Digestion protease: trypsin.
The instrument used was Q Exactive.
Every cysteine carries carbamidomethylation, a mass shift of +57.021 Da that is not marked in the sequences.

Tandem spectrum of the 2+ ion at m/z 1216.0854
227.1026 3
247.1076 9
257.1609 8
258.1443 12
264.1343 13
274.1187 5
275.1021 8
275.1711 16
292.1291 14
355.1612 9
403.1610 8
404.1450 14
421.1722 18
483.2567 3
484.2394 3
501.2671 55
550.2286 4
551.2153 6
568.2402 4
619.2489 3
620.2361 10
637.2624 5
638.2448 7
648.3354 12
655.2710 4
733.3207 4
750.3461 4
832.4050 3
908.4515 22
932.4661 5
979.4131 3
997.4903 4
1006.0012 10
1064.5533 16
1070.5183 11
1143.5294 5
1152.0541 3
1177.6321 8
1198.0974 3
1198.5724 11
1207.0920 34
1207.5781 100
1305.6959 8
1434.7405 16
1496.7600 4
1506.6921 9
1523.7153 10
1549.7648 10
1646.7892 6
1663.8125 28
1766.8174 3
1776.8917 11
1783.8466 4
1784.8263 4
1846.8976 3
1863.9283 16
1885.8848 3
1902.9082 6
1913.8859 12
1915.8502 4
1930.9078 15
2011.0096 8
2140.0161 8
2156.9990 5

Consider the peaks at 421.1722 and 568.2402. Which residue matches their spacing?
Difference 147.0680, in line with phenylalanine (F) (residue mass 147.0684).

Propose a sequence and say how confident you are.
* QYEFSINDEQLRPYFPEQK, 99%

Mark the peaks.
275.17 → y2
501.27 → y4
648.34 → y5
908.45 → y7
1064.55 → y8
1177.63 → y9
1305.70 → y10
1434.74 → y11
1549.76 → y12
1663.81 → y13
832.41 → y13^2+
1776.89 → y14
1863.93 → y15
932.47 → y15^2+
2011.01 → y16
1006.00 → y16^2+
1070.52 → y17^2+
1152.05 → y18^2+
292.13 → b2
421.17 → b3
568.24 → b4
655.27 → b5
1523.72 → b12
1930.91 → b15
2157.00 → b17
257.16 → y2-H2O
258.14 → y2-NH3
483.26 → y4-H2O
484.24 → y4-NH3
1646.79 → y13-NH3
1846.90 → y15-NH3
997.49 → y16-NH3^2+
274.12 → b2-H2O
275.10 → b2-NH3
403.16 → b3-H2O
404.15 → b3-NH3
550.23 → b4-H2O
551.22 → b4-NH3
637.26 → b5-H2O
638.24 → b5-NH3
750.35 → b6-H2O
979.41 → b8-H2O
1506.69 → b12-NH3
1766.82 → b14-NH3
1913.89 → b15-NH3
264.13 → a2
1902.91 → a15
1207.58 → parent-NH3^2+
227.10 → int PE
355.16 → int PEQ

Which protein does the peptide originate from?
oligopeptidase A (prlC, A0A6L9JNL0), residues 343 to 361.